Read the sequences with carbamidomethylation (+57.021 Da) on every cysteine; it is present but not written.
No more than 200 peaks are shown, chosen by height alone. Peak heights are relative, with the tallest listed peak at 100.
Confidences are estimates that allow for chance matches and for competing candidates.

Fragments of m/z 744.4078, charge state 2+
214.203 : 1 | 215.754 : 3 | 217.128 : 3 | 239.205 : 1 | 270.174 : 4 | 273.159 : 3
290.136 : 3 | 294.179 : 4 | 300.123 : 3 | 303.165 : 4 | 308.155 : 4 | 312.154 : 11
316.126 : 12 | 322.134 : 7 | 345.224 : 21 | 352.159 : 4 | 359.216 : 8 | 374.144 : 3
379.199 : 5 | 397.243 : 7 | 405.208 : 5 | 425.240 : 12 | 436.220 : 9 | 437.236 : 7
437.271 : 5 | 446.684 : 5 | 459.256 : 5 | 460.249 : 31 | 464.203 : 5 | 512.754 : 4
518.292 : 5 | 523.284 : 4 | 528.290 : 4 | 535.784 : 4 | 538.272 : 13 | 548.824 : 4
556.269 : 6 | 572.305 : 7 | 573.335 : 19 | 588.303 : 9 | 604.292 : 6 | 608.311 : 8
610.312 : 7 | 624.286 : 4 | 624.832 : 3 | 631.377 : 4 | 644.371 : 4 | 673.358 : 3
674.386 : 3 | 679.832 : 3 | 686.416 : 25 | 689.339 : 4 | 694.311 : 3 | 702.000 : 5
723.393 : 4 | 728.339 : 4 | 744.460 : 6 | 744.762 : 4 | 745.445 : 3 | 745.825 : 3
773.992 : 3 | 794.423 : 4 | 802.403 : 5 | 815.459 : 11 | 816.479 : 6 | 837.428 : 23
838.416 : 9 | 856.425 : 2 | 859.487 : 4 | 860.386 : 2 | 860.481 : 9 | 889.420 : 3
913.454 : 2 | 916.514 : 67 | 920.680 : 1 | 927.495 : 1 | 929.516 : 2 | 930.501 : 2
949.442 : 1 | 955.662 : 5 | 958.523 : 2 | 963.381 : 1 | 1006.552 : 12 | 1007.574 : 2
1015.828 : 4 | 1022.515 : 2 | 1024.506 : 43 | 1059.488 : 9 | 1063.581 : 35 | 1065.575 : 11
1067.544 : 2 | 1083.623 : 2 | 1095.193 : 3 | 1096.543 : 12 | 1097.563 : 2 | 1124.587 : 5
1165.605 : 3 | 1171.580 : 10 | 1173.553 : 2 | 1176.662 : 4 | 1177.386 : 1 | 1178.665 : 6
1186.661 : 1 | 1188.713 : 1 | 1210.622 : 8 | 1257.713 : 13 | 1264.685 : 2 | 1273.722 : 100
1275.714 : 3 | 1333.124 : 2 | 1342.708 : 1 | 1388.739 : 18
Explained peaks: 345.224 y3 +GIR; 460.249 y4 +N(+0.98); 573.335 y5 +L; 686.416 y6 +L; 815.459 y7 +E; 916.514 y8 +T; 1063.581 y9 +F; 1176.662 y10 +L; 1273.722 y11 +P; 1388.739 y12 +D; 312.154 b3 +VDP; 425.240 b4 +L; 572.305 b5 +F; 673.358 b6 +T; 802.403 b7 +E; 523.284 y9-H2O^2; 397.243 a4; 588.303 int(PLFTE)
Proposed peptides:
#1 VDPLFTELLN(+0.98)GIR - 0.99
Mods: deamidation on N10
Formula: C68H110N16O21
Intensity explained: 45%
Cleavages seen: 10 of 12
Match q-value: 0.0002
Protein: Stalled ribosome sensor GCN1 (GCN1, Q92616)
Residues: 2381-2393
Measured neutral mass: 1486.801 Da

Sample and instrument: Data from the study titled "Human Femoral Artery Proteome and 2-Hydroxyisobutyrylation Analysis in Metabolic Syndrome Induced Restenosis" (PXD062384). Species sampled: Homo sapiens. Proteins were proteolysed with trypsin. Measured on timsTOF Pro. Peaks come from MaxQuant's processed lists, in which most multiply charged fragments are given as 1+.